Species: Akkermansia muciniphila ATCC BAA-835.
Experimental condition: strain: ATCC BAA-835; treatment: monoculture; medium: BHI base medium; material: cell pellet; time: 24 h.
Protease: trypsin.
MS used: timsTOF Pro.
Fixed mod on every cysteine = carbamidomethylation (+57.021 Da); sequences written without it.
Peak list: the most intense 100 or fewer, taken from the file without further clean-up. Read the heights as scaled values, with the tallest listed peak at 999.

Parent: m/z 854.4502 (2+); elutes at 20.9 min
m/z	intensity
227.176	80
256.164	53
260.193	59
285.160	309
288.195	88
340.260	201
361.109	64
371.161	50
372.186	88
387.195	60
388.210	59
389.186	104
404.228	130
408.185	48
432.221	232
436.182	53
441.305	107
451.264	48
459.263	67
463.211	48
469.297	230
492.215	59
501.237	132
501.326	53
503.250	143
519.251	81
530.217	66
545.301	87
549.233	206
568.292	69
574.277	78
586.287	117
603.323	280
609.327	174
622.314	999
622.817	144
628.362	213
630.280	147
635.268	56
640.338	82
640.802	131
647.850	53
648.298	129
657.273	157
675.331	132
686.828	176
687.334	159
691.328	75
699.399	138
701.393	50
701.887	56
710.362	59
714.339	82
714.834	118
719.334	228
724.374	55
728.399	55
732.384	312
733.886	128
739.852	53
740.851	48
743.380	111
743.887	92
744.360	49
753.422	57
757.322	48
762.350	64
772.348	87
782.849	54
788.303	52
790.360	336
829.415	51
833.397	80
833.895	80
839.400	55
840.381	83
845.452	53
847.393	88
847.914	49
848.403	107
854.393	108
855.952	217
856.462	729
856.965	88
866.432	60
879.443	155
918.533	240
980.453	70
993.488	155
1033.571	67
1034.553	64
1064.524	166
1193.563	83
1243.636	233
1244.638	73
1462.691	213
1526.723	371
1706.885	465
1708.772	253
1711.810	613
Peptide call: LELM(ox)TADPVIGTYIR (highly likely)
PTMs: oxidation on M4; Molecular formula: C76H126N18O24S; Calculated mass: 1706.8913 Da; Mass error: -3.2 ppm; Cleavages seen: 6 of 14; Order not shown by the fragments: L1-M4, T5-A6, P8-I10, G11-T12, I14-R15
Peak assignments:
288.195 → y2+
451.264 → y3+
503.250 → b4+
586.287 → b5-H2O+
603.323 → y11++
609.327 → y5+
675.331 → b6+
724.374 → y13-H2O++
772.348 → b7-H2O+
790.360 → b7+
845.452 → p-H2O++
918.533 → y8+
1033.571 → y9+